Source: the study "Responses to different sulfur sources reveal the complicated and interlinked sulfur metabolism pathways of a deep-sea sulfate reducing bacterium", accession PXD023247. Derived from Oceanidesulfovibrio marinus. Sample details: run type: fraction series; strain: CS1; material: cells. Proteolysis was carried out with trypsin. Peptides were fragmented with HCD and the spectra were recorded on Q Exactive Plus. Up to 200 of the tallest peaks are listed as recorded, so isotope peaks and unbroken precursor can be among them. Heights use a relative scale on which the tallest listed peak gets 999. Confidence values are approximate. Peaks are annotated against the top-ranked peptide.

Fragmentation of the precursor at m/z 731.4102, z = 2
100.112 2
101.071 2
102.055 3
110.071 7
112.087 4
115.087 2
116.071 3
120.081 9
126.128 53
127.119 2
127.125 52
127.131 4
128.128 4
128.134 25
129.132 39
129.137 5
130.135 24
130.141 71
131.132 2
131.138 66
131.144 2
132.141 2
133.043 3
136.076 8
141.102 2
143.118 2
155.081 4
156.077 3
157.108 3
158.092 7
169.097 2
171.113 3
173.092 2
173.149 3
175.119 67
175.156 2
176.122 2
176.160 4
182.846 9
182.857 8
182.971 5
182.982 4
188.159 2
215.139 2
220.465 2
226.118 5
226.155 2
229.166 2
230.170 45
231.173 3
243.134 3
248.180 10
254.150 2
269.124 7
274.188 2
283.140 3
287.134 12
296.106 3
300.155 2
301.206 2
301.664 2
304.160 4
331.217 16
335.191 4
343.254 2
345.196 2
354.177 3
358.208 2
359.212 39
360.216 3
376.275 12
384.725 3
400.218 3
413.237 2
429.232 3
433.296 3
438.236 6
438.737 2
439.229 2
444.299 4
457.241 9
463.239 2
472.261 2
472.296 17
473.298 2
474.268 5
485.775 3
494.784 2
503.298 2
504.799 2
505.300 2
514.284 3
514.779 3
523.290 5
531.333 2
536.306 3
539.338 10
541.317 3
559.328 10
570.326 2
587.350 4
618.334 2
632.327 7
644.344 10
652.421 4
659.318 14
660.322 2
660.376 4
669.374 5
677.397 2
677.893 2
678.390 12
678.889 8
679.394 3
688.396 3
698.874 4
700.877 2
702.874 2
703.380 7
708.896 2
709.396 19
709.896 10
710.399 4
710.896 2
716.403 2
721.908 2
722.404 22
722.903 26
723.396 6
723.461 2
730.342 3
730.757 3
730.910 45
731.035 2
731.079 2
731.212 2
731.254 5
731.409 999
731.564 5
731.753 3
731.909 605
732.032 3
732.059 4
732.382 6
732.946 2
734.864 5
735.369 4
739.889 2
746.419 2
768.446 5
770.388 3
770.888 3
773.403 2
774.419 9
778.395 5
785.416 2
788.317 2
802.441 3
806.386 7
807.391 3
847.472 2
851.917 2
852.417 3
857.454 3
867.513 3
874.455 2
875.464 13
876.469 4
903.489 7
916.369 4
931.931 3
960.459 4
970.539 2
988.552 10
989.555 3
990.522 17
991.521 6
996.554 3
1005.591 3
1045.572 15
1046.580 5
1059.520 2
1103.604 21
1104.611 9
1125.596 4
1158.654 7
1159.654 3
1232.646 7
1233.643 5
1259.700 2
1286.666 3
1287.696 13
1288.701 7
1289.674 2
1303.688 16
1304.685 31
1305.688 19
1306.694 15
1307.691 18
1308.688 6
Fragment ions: 175.119 [y1 +R]; 304.160 [y2 +E]; 474.268 [y4 +GL]; 587.350 [y5 +L]; 688.396 [y6 +T]; 802.441 [y7 +N]; 903.489 [y8 +T]; 990.522 [y9 +S]; 1103.604 [y10 +L]; 359.212 [b1 +(+229.16)-E]; 472.296 [b2 +L]; 559.328 [b3 +S]; 660.376 [b4 +T]; 774.419 [b5 +N]; 875.464 [b6 +T]; 988.552 [b7 +L]; 1045.572 [b8 +G]; 1158.654 [b9 +L]; 1287.696 [b10 +E]; 157.108 [y1-H2O]; 158.092 [y1-NH3]; 287.134 [y2-NH3]; 400.218 [y3-NH3]; 457.241 [y4-NH3]; 570.326 [y5-NH3]; 785.416 [y7-NH3]; 541.317 [b3-H2O]; 857.454 [b6-H2O]; 970.539 [b7-H2O]; 331.217 [a1]; 444.299 [a2]; 531.333 [a3]; 746.419 [a5]; 847.472 [a6]; 1259.700 [a10]; 722.404 [prec-H2O++]; 731.409 [prec++]; 143.118 [internal LG-CO]; 171.113 [internal LG]; 215.139 [internal TL]; 243.134 [internal LE]; 300.155 [internal GLE]; 413.237 [internal LGLE]; 102.055 [immonium E]; 112.087 [immonium R-NH3]; 230.170 [cleaved tag]; 126.128 [reporter ion]; 127.119 [reporter ion]; 127.125 [reporter ion]; 127.131 [reporter ion]; 128.128 [reporter ion]; 128.134 [reporter ion]; 129.132 [reporter ion]; 129.137 [reporter ion]; 130.135 [reporter ion]; 130.141 [reporter ion]; 131.132 [reporter ion]; 131.138 [reporter ion]; 131.144 [reporter ion]; 132.141 [reporter ion iso1]; 176.122 [y1 iso1]; 231.173 [cleaved tag iso1]; 360.216 [b1 iso1]; 473.298 [b2 iso1]; 722.903 [prec-H2O++ iso1]; 731.909 [prec++ iso1]; 876.469 [b6 iso1]; 989.555 [b7 iso1]; 991.521 [y9 iso1]; 1046.580 [b8 iso1]; 1104.611 [y10 iso1]; 1159.654 [b9 iso1]; 1288.701 [b10 iso1]
First choice: (+229.16)-ELSTNTLGLER
Estimated confidence: confident, 99%
PTMs: a TMT 6/10/11-plex tag on the N-terminus | Elemental formula: C59[13C]4H109N16[15N]O22 | Calculated mass: 1460.8038 Da | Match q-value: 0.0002 | Precursor neutral mass: 1460.806 Da | Residues whose order the peaks leave open: none